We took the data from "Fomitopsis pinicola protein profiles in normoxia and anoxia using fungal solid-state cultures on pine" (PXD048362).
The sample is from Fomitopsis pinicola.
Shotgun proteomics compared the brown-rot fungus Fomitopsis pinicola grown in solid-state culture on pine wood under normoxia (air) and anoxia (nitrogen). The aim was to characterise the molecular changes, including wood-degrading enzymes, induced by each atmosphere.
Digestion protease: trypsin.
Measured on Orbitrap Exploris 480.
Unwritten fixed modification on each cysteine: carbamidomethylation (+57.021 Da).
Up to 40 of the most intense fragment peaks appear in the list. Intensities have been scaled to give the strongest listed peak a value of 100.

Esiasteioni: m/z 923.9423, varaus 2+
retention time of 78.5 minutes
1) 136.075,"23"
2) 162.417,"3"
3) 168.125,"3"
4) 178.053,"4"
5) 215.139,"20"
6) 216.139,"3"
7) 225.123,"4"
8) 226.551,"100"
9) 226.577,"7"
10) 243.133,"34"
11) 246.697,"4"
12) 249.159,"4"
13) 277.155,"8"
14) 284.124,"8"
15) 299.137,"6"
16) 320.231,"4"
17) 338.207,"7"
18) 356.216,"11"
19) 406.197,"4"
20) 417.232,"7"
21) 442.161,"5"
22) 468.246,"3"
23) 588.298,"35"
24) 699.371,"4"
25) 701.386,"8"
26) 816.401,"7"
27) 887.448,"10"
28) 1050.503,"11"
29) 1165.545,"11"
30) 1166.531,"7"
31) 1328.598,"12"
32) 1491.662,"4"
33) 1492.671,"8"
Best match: ELLYYDYADLPADASK
Posterior probability: 99%
PTMs: none
Molecular formula: C85H123N17O29
Calculated monoisotopic mass: 1845.8673 Da
Cleavages seen: 9 of 15
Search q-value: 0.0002
Observed mass: 1845.870 Da
Residues whose order the peaks leave open: E1-L2, P11-K16
Identified fragments: 588.298: y6, 243.133: b2, 136.075: imm. Y, 215.139: a2, 1328.598: y12, 356.216: b3, 1050.503: y10, 1165.545: y11, 887.448: y9, 284.124: internal PAD, 701.386: y7, 277.155: internal LY, 816.401: y8, 338.207: b3-H2O, 442.161: internal YYD, 249.159: internal LY-CO, 1491.662: y13, 225.123: b2-H2O